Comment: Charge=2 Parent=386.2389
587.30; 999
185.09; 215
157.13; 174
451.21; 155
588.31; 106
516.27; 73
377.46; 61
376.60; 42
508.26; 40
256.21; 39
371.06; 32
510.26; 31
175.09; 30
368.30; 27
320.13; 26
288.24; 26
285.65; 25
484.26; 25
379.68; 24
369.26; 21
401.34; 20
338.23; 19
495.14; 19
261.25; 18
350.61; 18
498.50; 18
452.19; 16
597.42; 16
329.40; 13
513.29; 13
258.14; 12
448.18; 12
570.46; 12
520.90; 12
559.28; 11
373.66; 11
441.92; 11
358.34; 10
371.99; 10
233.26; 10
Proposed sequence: AIADIIR [firm]
Modified residues: none
Calculated monoisotopic mass: 770.4650 Da
Matched intensity: 70%
Backbone bonds with an ion: 5 of 6
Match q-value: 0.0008
Neutral mass: 770.463 Da
Interpreted peaks:
587.30; 999 y5
185.09; 215 b2
157.13; 174 a2 or y1-H2O
451.21; 155 ?
588.31; 106 y5 isotope
516.27; 73 y4
377.46; 61 ?
376.60; 42 ?
508.26; 40 ?
256.21; 39 b3
371.06; 32 b4
510.26; 31 ?
175.09; 30 y1
368.30; 27 ?
320.13; 26 ?
288.24; 26 y2
285.65; 25 ?
484.26; 25 b5
379.68; 24 ?
369.26; 21 ?
401.34; 20 ?
338.23; 19 ?
495.14; 19 ?
261.25; 18 ?
350.61; 18 ?
498.50; 18 ?
452.19; 16 ?
597.42; 16 ?
329.40; 13 ?
513.29; 13 ?
258.14; 12 ?
448.18; 12 ?
570.46; 12 ?
520.90; 12 ?
559.28; 11 ?
373.66; 11 ?
441.92; 11 ?
358.34; 10 ?
371.99; 10 b4 isotope
233.26; 10 ?

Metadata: The specimen is from Magallana gigas. The sample: material: gill mitochondria; extract: phosphoprotein-enriched mitochondrial proteins. Proteins were digested with trypsin. MS2 resolution: low (0.5 m/z tolerance).